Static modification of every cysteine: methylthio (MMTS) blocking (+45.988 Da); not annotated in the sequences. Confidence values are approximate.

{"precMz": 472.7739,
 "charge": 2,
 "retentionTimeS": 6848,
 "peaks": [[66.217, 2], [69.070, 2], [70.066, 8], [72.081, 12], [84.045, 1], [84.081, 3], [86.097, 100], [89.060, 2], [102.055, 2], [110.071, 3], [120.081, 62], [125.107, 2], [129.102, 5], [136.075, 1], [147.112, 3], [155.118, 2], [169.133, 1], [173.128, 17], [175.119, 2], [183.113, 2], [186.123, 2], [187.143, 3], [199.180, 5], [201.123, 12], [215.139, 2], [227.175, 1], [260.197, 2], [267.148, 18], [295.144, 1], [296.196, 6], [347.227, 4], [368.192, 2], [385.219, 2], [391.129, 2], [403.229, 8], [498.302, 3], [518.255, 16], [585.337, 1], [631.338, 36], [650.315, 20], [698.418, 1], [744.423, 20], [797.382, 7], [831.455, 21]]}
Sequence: LSILDRLD
Confidence in the match: firm
PTMs: none; Calculated mass: 943.5338 Da; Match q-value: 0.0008; Source protein: AP-2 complex subunit sigma (APS2, Q00381); Order not fixed by the main ion series: L7-D8
Labelled peaks:
86.10	L/I immonium
631.34	y5
831.46	y7
744.42	y6
173.13	a2
518.26	y4
201.12	b2
403.23	y3
296.20	b3-H2O
199.18	internal IL-CO
498.30	internal ILDR
385.22	y3-H2O
183.11	b2-H2O
698.42	b6
227.18	internal IL

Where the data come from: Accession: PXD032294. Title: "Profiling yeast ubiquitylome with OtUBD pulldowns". The sample was taken from Saccharomyces cerevisiae. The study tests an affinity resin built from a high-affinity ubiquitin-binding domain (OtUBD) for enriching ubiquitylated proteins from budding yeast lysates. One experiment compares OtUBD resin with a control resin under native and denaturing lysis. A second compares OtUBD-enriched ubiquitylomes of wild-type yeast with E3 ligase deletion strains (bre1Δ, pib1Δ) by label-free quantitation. Conditions of this sample: material: whole cell lysate, affinity pulldown eluate; medium: YPD; time: mid-exponential phase. The digestion used trypsin. The spectra were recorded on Q Exactive.